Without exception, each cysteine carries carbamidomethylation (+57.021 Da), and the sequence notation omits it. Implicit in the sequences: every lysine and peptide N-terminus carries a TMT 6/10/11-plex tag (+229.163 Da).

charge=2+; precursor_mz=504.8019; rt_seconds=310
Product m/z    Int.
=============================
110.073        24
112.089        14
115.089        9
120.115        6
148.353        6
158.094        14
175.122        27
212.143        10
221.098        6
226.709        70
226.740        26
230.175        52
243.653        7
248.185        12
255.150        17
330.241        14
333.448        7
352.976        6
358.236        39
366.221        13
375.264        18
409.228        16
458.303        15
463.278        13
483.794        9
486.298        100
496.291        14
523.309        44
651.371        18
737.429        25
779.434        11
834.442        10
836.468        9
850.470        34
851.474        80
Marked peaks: 112.089 -> Imm-R-NH3 | 158.094 -> y1-NH3 | 175.122 -> y1 | 230.175 -> intact tag | 255.150 -> y2-NH3 | 330.241 -> a1 | 358.236 -> b1 | 409.228 -> y4-NH3 | 458.303 -> a2 | 486.298 -> b2 | 496.291 -> p-NH3^2 | 523.309 -> y5 | 651.371 -> y6 | 737.429 -> b5
Interpretation: QQPPGPR, 99%
Molecular formula: C41[13C]4H74N13[15N]O12 | Monoisotopic mass: 1007.5715 Da | Error: +17.6 ppm | Explained intensity: 51% | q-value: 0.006

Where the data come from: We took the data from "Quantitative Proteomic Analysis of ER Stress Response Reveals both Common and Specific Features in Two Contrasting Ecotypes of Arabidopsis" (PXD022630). The sample under study is from Arabidopsis thaliana. Conditions of this sample: material: whole seedlings. The digest was prepared with trypsin. The measurements used Q Exactive as the mass spectrometer and HCD for fragmentation.